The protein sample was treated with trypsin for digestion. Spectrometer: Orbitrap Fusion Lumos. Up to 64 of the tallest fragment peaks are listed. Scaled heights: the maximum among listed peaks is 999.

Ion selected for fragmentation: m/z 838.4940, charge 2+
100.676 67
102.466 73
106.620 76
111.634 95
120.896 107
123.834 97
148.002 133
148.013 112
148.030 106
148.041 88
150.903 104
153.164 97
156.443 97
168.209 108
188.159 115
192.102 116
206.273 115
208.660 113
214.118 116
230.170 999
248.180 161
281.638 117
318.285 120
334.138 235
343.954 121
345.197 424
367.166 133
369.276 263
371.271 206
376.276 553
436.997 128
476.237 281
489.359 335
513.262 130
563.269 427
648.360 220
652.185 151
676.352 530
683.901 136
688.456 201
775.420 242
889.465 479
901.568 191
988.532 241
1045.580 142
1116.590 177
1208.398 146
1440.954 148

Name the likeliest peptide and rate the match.
[TMT6plex]-DMSLVNVQALK[TMT6plex]
Probability: 99%

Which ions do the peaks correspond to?
ion	m/z
y1	376.276
y2	489.359
y4	688.456
y6	901.568
b1	345.197
b2	476.237
b3	563.269
b4	676.352
b5	775.420
b6	889.465
b7	988.532
b8	1116.590
a4	648.360
internal VN	214.118
intact tag	230.170